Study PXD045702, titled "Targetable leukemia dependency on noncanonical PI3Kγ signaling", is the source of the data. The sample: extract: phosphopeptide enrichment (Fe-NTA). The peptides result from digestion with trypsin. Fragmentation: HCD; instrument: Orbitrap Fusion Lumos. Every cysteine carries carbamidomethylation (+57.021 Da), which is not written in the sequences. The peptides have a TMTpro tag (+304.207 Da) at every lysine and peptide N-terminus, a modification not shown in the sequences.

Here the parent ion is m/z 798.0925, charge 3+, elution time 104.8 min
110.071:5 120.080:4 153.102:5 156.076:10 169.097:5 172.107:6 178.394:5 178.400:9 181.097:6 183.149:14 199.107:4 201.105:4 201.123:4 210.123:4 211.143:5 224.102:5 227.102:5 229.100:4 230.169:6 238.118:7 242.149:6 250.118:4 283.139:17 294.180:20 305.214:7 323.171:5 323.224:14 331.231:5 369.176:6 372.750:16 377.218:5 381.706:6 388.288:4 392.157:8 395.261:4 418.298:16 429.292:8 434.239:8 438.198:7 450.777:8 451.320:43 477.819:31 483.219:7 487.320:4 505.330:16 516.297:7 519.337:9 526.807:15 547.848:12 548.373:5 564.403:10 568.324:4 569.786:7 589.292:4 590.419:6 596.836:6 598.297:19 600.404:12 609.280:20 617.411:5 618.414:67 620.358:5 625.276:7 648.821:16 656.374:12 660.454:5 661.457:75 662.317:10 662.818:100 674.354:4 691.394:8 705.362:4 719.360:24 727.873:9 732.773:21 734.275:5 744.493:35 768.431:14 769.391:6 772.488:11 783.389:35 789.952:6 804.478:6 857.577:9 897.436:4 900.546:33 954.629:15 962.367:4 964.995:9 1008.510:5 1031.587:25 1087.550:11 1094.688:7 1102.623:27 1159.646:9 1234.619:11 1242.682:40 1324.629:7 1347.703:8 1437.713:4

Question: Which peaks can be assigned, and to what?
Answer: y1 = 451.320 | y2 = 564.403 | y3 = 661.457 | y3²⁺ = 331.231 | y6²⁺ = 526.807 | b1 = 418.298 | b2 = 505.330 | b3 = 618.414 | b5 = 772.488 | b6 = 900.546 | b7 = 1031.587 | b8 = 1102.623 | b9 = 1159.646 | b11 = 1437.713 | y4-H3PO4 = 744.493 | y4-H3PO4²⁺ = 372.750 | y5-H3PO4 = 857.577 | y5-H3PO4²⁺ = 429.292 | y6-H3PO4 = 954.629 | y6-H3PO4²⁺ = 477.819 | y7-H3PO4²⁺ = 568.324 | y8-H3PO4²⁺ = 596.836 | b2-H2O = 487.320 | b3-H2O = 600.404 | b10-H3PO4 = 1242.682 | a3 = 590.419 | internal-LP-CO = 183.149 | internal-SL = 201.123 | internal-LP = 211.143 | internal-PGQ = 283.139 | internal-T(ph)PI = 392.157 | intact tag = 305.214

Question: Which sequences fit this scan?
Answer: ISLPGQMAGT(ph)PIT(ph)PLK
Confidence: very strong, 99%

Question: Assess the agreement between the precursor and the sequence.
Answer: Since the calculated m/z is 798.0918, the error works out to +0.9 ppm.

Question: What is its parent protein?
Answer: Golgi reassembly-stacking protein 2 (GORASP2, Q9H8Y8), residues 213 to 228.

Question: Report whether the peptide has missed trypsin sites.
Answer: No site was missed.

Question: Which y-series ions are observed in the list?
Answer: y1, y2, y3 and y6.